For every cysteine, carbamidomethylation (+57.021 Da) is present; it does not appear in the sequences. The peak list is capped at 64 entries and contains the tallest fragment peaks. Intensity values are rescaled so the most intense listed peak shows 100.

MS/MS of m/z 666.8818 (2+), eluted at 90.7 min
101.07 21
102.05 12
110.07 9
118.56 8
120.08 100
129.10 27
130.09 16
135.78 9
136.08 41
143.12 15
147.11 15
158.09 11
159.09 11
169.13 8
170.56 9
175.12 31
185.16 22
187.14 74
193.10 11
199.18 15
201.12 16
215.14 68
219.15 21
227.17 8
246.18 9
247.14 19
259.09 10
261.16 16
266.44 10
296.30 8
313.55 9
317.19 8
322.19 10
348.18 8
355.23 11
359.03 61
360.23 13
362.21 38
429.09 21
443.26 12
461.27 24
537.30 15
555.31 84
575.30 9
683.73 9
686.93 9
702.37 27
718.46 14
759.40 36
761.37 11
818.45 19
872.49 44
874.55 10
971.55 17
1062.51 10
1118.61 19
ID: TIFVLGFPPDVK [very strong]
Mods: none
Mass error: +0.1 ppm
Backbone bonds with an ion: 8 of 11
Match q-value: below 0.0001
Protein's organism: Marchantia polymorpha
Interpreted peaks:
101.07 21 ?
102.05 12 ?
110.07 9 ?
118.56 8 ?
120.08 100 imm. F
129.10 27 y1-H2O
130.09 16 y1-NH3
135.78 9 ?
136.08 41 ?
143.12 15 ?
147.11 15 y1
158.09 11 ?
159.09 11 ?
169.13 8 ?
170.56 9 ?
175.12 31 ?
185.16 22 ?
187.14 74 a2
193.10 11 ?
199.18 15 ?
201.12 16 ?
215.14 68 b2
219.15 21 int(FV-CO)
227.17 8 ?
246.18 9 y2
247.14 19 int(FV)
259.09 10 ?
261.16 16 int(IF)
266.44 10 ?
296.30 8 ?
313.55 9 ?
317.19 8 ?
322.19 10 ?
348.18 8 ?
355.23 11 ?
359.03 61 ?
360.23 13 int(IFV)
362.21 38 b3
429.09 21 ?
443.26 12 b4-H2O
461.27 24 b4
537.30 15 y5-H2O
555.31 84 y5
575.30 9 ?
683.73 9 ?
686.93 9 ?
702.37 27 y6
718.46 14 ?
759.40 36 y7
761.37 11 ?
818.45 19 ?
872.49 44 y8
874.55 10 ?
971.55 17 y9
1062.51 10 ?
1118.61 19 y10

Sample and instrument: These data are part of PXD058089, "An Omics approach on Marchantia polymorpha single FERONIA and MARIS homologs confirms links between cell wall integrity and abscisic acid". The sample is from Marchantia polymorpha. The proteins were cleaved with trypsin. Acquired on Q Exactive Plus with HCD.